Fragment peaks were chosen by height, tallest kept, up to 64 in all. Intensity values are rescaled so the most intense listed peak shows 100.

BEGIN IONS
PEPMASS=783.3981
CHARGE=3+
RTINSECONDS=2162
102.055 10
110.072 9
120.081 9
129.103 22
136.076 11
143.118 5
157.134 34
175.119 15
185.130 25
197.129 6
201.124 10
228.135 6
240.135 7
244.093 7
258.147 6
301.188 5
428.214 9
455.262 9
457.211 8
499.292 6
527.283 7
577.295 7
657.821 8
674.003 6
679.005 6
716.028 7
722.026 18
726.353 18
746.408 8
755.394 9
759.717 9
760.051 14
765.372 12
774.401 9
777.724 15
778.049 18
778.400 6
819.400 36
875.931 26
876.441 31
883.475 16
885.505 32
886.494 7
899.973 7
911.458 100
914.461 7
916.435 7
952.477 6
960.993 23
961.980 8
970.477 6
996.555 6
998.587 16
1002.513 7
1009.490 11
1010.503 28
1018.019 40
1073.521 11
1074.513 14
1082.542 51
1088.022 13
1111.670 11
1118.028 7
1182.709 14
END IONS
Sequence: ALENVALWHERDISHSSVER
Match probability: 99%
Chemical formula: C101H158N32O33 | Matched intensity: 58% | Cleavages seen: 13 of 19 | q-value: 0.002 | Source protein: Adenylosuccinate lyase (SAMN02745219_02436, A0A1M6IVM6) | Protein positions: 291-310 | Termini: one end was not made by the enzyme
Peak identities:
  102.055 imm E
  110.072 imm H
  157.134 a(2)
  175.119 y(1)
  185.130 b(2)
  201.124 internal-IS
  244.093 internal-EN
  428.214 b(4)
  499.292 a(5)
  527.283 b(5)
  577.295 y(5)
  657.821 y(11) 2+
  722.026 y(18) 3+
  726.353 y(12) 2+
  759.717 y(19) 3+
  760.051 y(19) 3+ isotope
  774.401 b(13) 2+
  777.724 precursor-NH3 3+
  819.400 y(13) 2+
  875.931 y(14) 2+
  911.458 y(15) 2+
  914.461 y(8)
  952.477 y(16)-NH3 2+
  960.993 y(16) 2+
  1009.490 y(17)-NH3 2+
  1018.019 y(17) 2+
  1073.521 y(18)-H2O 2+
  1082.542 y(18) 2+

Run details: Derived from Desulfofundulus sp. TPOSR. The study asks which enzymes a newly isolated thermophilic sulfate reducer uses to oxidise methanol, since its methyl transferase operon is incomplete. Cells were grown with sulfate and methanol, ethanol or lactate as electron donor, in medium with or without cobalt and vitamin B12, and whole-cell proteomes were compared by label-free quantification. Recorded for this sample: strain: TPOSR (DSM 110707); genome: GCF_011393055.1; material: cells; treatment: lactate (20 mM) as electron donor; time: mid-exponential phase. The proteins had been digested by trypsin. For these measurements the instrument was Orbitrap Exploris 480 and fragmentation was done by HCD.